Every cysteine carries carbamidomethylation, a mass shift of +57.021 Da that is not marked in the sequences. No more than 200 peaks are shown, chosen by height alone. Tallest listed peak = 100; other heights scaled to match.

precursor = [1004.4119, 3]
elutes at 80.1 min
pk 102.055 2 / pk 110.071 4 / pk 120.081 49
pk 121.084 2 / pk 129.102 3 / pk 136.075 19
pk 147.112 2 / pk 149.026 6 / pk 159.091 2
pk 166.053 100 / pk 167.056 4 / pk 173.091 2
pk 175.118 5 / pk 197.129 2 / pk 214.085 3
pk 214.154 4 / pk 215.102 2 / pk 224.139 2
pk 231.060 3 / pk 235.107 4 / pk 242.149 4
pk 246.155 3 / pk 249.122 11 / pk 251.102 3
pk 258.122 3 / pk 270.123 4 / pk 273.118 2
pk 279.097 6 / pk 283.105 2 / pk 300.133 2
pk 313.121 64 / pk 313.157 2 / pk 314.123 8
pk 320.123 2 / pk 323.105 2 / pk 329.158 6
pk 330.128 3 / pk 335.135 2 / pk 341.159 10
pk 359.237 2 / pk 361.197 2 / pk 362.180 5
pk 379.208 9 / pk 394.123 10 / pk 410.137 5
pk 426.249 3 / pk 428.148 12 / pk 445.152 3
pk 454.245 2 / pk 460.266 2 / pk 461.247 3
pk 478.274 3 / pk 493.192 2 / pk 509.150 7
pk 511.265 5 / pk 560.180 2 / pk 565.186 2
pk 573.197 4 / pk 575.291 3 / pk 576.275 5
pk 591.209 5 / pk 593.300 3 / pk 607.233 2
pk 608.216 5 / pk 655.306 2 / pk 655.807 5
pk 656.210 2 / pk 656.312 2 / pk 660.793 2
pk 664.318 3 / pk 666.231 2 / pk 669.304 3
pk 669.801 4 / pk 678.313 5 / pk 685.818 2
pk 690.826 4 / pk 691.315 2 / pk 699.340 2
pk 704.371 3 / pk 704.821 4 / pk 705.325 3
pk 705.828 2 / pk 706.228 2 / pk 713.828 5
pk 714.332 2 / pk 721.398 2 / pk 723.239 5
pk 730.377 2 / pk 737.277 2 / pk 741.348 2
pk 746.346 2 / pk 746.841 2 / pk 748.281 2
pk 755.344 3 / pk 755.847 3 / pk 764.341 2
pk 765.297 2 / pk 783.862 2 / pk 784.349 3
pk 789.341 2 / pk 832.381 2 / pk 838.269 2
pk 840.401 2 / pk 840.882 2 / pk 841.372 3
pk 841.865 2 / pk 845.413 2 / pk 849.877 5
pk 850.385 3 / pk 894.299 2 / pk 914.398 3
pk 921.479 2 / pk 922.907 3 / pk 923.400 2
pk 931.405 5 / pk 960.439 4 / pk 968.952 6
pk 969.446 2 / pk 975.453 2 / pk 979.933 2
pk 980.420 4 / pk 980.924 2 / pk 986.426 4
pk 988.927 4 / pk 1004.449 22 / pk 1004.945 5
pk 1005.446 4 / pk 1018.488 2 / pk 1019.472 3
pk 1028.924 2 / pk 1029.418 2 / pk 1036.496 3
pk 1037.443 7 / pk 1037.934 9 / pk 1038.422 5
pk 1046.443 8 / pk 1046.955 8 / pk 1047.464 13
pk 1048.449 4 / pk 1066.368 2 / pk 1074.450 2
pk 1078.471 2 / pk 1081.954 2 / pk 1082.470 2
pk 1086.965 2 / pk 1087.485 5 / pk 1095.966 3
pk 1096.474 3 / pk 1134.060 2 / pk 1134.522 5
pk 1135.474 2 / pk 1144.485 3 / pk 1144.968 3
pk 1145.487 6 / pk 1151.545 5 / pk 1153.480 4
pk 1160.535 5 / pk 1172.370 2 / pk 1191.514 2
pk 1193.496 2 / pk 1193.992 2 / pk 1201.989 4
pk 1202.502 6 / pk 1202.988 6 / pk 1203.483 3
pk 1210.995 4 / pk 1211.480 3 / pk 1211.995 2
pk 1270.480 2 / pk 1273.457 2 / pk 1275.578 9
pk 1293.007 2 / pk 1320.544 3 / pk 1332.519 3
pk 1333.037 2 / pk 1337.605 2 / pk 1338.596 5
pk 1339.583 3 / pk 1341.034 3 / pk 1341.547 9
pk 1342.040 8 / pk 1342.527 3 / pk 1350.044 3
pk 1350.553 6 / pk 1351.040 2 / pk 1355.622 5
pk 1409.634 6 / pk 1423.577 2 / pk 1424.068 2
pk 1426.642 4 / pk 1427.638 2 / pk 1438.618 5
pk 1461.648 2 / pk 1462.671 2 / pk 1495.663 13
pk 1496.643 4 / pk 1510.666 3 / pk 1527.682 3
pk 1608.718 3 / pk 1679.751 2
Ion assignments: 102.055: immonium E, 110.071: immonium H, 120.081: immonium F, 121.084: immonium F 13C, 136.075: immonium Y, 166.053: y1, 167.056: y1 13C, 173.091: int AT, 214.154: a2, 215.102: int VD, 224.139: b2-H2O, 231.060: int DD, 242.149: b2, 249.122: y2-CH4SO, 251.102: int YD-CO, 273.118: int TGN, 279.097: int YD, 313.121: y2, 314.123: y2 13C, 320.123: int DGF, 330.128: int DDV, 335.135: int GNY, 361.197: b6++, 362.180: b3-NH3, 379.208: b3, 394.123: int YDD, 410.137: y3-H2O, 428.148: y3, 445.152: int DDVD, 460.266: b4-H2O, 461.247: b8++, 478.274: b4, 493.192: int YDDV, 509.150: int DDYD, 573.197: y4-H2O, 575.291: b5-H2O, 576.275: b10++, 591.209: y4, 593.300: b5, 669.304: b12-H2O++, 669.801: b12-NH3++, 678.313: b12++, 704.371: b6-NH3, 704.821: b13-H2O++, 705.325: b13-H2O++ 13C, 705.828: b13-H2O++ 13C2, 706.228: y5, 713.828: b13++, 714.332: b13++ 13C, 721.398: b6, 755.344: b14-H2O++, 755.847: b14-H2O++ 13C, 764.341: b14++, 783.862: b15-H2O++, 784.349: b15-NH3++, 840.882: b16-H2O++, 841.372: b16-NH3++, 849.877: b16++, 850.385: b16++ 13C, 921.479: b8, 922.907: b17-NH3++, 931.405: b17++, 979.933: b18-H2O++, 980.420: b18-NH3++, 980.924: b18-NH3++ 13C, 988.927: b18++, 1018.488: b9-H2O, 1019.472: b9-NH3, 1036.496: b9, 1037.443: b19-H2O++, 1046.443: b19++, 1086.965: b20-H2O++, 1087.485: b20-NH3++, 1095.966: b20++, 1096.474: b20++ 13C, 1134.522: b10-NH3, 1144.485: b21-H2O++, 1144.968: b21-NH3++, 1151.545: b10, 1153.480: b21++, 1191.514: b11-NH3, 1201.989: b22-H2O++, 1210.995: b22++, 1337.605: b12-H2O, 1338.596: b12-NH3, 1341.034: b24-H2O++, 1341.547: b24-NH3++, 1342.040: b24-NH3++ 13C, 1350.044: b24++, 1350.553: b24++ 13C, 1355.622: b12, 1409.634: b13-NH3, 1423.577: b25++, 1424.068: b25++ 13C, 1426.642: b13, 1427.638: b13 13C, 1510.666: b14-NH3, 1527.682: b14
Matches:
#1 QLHVDKAEDDGFATGNYDDVDDYDFM[Oxidation] (confidence 99%)
Modified residues: oxidation on M26; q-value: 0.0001; Neutral mass: 3010.214 Da

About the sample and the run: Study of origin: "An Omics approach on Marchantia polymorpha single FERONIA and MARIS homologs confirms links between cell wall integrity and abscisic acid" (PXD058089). Organism of origin: Marchantia polymorpha. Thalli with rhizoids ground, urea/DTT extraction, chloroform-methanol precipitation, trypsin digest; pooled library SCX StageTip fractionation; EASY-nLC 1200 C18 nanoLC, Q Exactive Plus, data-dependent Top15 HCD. Sample conditions: run type: fraction series; material: thallus with rhizoids; pooled conditions: Tak-1, Tak-2, Mpfer-1, Mpmri-1; extract: strong cation exchange fractionation; fraction: SCX fraction 6. Proteolytic enzyme: trypsin. MS/MS on Q Exactive Plus, fragmentation by HCD.